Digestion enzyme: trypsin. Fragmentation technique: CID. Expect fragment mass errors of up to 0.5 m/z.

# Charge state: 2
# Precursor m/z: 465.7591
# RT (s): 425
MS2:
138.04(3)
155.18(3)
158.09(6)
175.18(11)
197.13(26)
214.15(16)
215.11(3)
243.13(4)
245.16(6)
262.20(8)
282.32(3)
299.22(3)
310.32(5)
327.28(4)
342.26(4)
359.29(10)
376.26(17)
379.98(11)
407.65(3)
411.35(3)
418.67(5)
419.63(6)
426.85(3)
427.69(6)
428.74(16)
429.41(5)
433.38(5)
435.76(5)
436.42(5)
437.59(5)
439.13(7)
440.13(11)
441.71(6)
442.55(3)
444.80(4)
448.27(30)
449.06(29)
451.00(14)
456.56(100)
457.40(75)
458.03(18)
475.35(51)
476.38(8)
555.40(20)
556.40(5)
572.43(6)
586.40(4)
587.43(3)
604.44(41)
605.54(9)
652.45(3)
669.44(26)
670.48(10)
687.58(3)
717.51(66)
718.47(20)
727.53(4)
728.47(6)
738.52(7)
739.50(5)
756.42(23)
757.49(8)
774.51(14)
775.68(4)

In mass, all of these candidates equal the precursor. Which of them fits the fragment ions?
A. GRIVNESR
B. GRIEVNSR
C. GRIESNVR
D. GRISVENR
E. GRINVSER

Option: B; peptide: GRIEVNSR.

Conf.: 0.99
Fragment ions: 175.18 is y1; 197.13 is b2-NH3; 214.15 is b2; 245.16 is y2-NH3; 262.20 is y2; 299.22 is a3; 310.32 is b3-NH3; 327.28 is b3; 359.29 is y6²⁺ or y3-NH3; 376.26 is y3; 456.56 is precursor-H2O²⁺; 475.35 is y4; 476.38 is y4 isotope; 555.40 is b5; 556.40 is b5 isotope; 586.40 is y5-H2O; 604.44 is y5; 605.54 is y5 isotope; 652.45 is b6-NH3; 669.44 is b6; 670.48 is b6 isotope; 717.51 is y6; 718.47 is y6 isotope; 728.47 is a7; 738.52 is b7-H2O; 756.42 is b7; 757.49 is b7 isotope